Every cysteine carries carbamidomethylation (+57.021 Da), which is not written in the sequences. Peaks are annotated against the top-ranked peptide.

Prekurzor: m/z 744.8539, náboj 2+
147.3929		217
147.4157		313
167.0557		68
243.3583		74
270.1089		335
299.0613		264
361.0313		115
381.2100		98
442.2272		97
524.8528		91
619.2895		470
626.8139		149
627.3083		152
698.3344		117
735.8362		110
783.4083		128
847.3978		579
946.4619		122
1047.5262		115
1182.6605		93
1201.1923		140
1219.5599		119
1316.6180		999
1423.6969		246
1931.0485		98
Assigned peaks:
  270.1089 internal PGD
  619.2895 y5
  735.8362 precursor-H2O^2
  847.3978 y7
  946.4619 y8
  1047.5262 y9
  1219.5599 y11
  1316.6180 y12
Sequence: ATPGDTVEVPM[Oxidation]EAR (prob. 0.90)
Elemental formula: C61H101N17O24S; Monoisotopic mass: 1487.6926 Da; Precursor error: +0.4 ppm; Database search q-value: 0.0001; From protein: WD repeat-containing protein 43 (LOC113505087, A0A7E5WTB8); Position in protein: 421-434; Order not shown by the fragments: A1-T2, G4-D5, E8-V9, P10-R14

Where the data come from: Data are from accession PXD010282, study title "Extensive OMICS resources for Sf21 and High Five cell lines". The study covers Spodoptera frugiperda and Trichoplusia ni. Recorded for this sample: strain: High Five; material: cells; extract: tryptic peptides, high pH reversed-phase prefractionated; method: MaxQuant Andromeda peak list, HCD FTMS. Proteins were cut into peptides with trypsin. Where isotope peaks gave a fragment's charge, it was converted to its singly charged m/z.